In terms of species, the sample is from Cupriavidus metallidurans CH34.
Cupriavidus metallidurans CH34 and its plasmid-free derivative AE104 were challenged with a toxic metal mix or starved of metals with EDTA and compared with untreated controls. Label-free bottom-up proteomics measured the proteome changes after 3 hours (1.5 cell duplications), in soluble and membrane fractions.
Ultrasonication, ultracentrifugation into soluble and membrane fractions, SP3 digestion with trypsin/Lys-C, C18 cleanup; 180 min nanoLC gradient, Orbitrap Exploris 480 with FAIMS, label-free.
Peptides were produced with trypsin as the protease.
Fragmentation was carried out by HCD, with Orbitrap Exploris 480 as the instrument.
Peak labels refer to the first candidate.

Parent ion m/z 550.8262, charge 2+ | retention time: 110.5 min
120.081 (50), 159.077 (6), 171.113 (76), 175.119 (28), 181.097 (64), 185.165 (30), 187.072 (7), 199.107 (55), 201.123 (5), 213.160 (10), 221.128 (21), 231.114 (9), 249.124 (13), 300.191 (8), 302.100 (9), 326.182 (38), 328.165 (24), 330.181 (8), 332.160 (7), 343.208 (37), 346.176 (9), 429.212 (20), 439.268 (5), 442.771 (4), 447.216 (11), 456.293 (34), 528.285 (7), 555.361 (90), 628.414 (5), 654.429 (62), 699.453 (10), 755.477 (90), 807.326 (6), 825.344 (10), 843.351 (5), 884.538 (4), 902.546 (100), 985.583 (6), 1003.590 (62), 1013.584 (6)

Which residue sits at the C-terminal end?
Arginine, written R.

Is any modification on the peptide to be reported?
No, none.

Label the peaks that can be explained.
* 175.119 = y1 +R
* 343.208 = y3 +PA
* 456.293 = y4 +I
* 555.361 = y5 +V
* 654.429 = y6 +V
* 755.477 = y7 +T
* 902.546 = y8 +F
* 1003.590 = y9 +T
* 199.107 = b2 +PT
* 346.176 = b3 +F
* 326.182 = y3-NH3
* 439.268 = y4-NH3
* 884.538 = y8-H2O
* 442.771 = y8-H2O++
* 985.583 = y9-H2O
* 181.097 = b2-H2O
* 328.165 = b3-H2O
* 429.212 = b4-H2O
* 528.285 = b5-H2O
* 171.113 = a2
* 185.165 = int VI-CO
* 201.123 = int TV
* 213.160 = int VI
* 221.128 = int TF-CO
* 231.114 = int TF-H2O
* 249.124 = int TF
* 300.191 = int TVV
* 120.081 = imm(F)

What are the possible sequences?
PTFTVVIPAR, 99%

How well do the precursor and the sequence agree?
The expected m/z is 550.8268, making the error -1.0 ppm.

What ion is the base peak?
m/z: 902.546 | Ion: y8 | Description: the last 8 residues (FTVVIPAR), charge 1+

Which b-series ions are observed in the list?
b2 and b3.

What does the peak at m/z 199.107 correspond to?
Ion: b2. m/z: 199.107. Corresponds to the first 2 residues (PT), charge 1+.